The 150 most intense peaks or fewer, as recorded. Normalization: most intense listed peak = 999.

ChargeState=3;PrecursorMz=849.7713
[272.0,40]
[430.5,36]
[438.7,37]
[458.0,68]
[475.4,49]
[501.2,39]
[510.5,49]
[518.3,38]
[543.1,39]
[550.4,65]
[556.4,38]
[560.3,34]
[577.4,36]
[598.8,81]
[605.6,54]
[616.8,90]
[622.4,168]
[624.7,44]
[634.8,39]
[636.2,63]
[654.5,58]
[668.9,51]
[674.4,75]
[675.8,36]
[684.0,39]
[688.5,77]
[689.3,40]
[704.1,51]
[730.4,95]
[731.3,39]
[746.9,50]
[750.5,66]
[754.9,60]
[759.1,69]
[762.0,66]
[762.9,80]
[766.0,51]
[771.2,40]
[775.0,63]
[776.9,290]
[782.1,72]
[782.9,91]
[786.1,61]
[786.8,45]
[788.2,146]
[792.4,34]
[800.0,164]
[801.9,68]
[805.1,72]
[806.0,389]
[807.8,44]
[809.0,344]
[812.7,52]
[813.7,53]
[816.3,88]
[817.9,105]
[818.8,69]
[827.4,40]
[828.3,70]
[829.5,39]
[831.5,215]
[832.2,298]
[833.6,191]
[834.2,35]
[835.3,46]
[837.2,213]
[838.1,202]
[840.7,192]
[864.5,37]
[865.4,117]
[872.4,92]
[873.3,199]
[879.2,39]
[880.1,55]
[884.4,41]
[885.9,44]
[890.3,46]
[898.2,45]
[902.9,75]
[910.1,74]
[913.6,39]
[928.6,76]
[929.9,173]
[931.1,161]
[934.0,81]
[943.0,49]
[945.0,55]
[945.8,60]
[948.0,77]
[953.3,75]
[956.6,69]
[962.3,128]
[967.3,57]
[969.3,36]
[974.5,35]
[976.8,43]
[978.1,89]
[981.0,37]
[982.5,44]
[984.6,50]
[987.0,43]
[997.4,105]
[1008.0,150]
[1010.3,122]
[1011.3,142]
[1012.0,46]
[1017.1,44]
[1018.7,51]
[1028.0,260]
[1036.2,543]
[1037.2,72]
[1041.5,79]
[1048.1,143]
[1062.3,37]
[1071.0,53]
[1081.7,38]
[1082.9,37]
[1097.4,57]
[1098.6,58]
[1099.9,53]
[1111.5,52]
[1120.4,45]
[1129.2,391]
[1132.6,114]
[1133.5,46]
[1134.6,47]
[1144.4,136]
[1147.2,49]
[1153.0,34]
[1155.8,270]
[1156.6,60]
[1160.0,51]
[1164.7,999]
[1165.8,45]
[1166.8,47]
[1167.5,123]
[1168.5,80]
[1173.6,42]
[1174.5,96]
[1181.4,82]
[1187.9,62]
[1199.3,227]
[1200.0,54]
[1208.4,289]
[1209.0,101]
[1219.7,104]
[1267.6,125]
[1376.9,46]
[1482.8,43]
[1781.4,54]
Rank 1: ISTFSVGPDRNQTNVLENVWASI
P(correct): 99%
PTMs: none; Chemical formula: C112H175N31O37; Precursor error: +6.1 ppm; Bonds covered: 9 of 22; Protein: Adenylosuccinate synthetase (purA, A0A2T5IIK2); Precursor neutral mass: 2546.292 Da; Order taken from the database: I1-G7, D9-T13, N14-V15, N18-V19, S22-I23
Peak annotations: y10 at 1144.4; y15^2 at 880.1; y16^2 at 928.6; b15^2 at 809.0; b16^2 at 865.4; b17^2 at 929.9; b19^2 at 1036.2; b20^2 at 1129.2; b21^2 at 1164.7; b7-H2O at 674.4; b15-H2O^2 at 800.0; b18-H2O^2 at 978.1; b19-NH3^2 or b19-H2O^2 at 1028.0; b11 or y21^2 at 1174.5

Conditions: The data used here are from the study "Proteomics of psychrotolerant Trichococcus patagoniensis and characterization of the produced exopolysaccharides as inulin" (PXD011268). Sample source (organism): Trichococcus patagoniensis. The sample: strain: DSM 18806T; material: cells; treatment: growth at 30 °C; extract: French press lysate, in-gel tryptic digest; fraction: gel slice b. Protease for the digest: trypsin. Mass spectrometer LTQ Orbitrap, fragmentation CID. Fragment m/z values are accurate only to about 0.5.